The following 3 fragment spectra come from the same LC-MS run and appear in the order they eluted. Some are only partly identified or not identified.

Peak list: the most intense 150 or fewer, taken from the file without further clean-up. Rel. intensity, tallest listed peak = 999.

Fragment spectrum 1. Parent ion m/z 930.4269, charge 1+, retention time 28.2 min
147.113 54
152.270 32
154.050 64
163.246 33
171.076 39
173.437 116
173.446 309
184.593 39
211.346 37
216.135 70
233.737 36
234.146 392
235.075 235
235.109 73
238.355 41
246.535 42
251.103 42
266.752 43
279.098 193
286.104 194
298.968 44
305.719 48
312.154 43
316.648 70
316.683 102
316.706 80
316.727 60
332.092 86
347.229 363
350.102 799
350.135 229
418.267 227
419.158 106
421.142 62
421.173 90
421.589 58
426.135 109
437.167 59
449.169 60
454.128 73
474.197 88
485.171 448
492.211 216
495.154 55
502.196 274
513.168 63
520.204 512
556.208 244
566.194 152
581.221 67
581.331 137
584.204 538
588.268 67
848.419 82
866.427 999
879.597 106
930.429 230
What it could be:
- SM(ox)DYAISK, 98%
PTMs: oxidation on M2
Mass error: +3.4 ppm
Bonds covered: 6 of 7
Protein match: Zinc finger protein 777 (ZNF777, Q9ULD5)
Position in protein: 323-330
Precursor neutral mass: 929.420 Da
Explained peaks: 147.113 y1; 234.146 y2; 347.229 y3; 418.267 y4; 581.331 y5; 235.075 b2; 350.102 b3; 513.168 b4; 584.204 b5; 216.135 y2-H2O; 171.076 b2-CH4SO; 286.104 b3-CH4SO; 449.169 b4-CH4SO; 495.154 b4-H2O; 520.204 b5-CH4SO; 566.194 b5-H2O; 485.171 a4; 556.208 a5; 866.427 prec-CH4SO; 930.429 prec; 350.135 internal-DYA; 426.135 internal-M(ox)DY

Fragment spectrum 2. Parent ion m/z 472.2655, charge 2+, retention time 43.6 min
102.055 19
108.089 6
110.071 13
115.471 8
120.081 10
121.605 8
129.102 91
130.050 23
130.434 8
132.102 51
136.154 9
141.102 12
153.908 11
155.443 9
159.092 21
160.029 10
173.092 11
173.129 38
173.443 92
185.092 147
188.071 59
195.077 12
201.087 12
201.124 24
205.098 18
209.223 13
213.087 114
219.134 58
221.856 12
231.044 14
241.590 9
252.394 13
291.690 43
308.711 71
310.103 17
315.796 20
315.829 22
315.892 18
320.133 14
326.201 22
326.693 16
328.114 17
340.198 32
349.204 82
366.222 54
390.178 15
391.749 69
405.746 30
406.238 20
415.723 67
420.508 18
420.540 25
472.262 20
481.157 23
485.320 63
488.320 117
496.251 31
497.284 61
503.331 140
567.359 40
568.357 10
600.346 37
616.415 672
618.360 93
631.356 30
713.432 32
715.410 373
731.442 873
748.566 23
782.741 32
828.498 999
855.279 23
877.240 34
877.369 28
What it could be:
- DPDKRISI, 90%
PTMs: none
Mass error: +3.2 ppm
Bonds covered: 6 of 7
Precursor neutral mass: 942.516 Da
Explained peaks: 132.102 y1; 219.134 y2; 488.320 y4; 616.415 y5; 308.711 y5(2+); 731.442 y6; 366.222 y6(2+); 828.498 y7; 213.087 b2; 328.114 b3; 201.124 y2-H2O; 713.432 y6-H2O; 405.746 y7-H2O(2+); 406.238 y7-NH3(2+); 195.077 b2-H2O; 310.103 b3-H2O; 185.092 a2; 472.262 prec(2+); 485.320 internal-KRIS; 497.284 internal-PDKR

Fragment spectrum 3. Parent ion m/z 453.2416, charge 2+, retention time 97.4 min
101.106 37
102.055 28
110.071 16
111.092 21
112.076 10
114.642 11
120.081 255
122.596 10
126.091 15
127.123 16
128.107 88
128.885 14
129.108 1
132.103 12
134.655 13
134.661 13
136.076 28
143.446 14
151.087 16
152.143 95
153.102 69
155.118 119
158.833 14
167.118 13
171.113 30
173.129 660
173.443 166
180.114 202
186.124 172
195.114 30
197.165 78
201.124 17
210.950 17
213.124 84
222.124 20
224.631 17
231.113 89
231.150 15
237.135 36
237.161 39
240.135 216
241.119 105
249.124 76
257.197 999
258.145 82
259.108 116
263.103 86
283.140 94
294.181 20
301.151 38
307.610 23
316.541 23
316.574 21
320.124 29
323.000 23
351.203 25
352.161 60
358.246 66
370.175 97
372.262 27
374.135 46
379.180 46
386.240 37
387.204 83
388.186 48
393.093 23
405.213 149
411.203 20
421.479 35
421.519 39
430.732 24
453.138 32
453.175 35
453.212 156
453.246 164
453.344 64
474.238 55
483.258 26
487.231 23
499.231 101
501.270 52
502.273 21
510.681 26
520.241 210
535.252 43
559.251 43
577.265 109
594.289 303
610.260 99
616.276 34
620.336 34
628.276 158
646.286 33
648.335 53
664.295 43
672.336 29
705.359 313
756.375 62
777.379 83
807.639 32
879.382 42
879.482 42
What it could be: no peptide assigned
Precursor neutral mass: 904.469 Da

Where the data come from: organism=Homo sapiens. Cryomilled cells lysed in IGEPAL buffer; HLA-I complexes captured with W6/32 antibody, eluted with 10% acetic acid, RP-HPLC fractionated into 48 fractions concatenated to 10; nanoLC C18 Orbitrap Fusion DDA, HCD, no enzyme. Digestion enzyme: none used. The instrument was Orbitrap Fusion.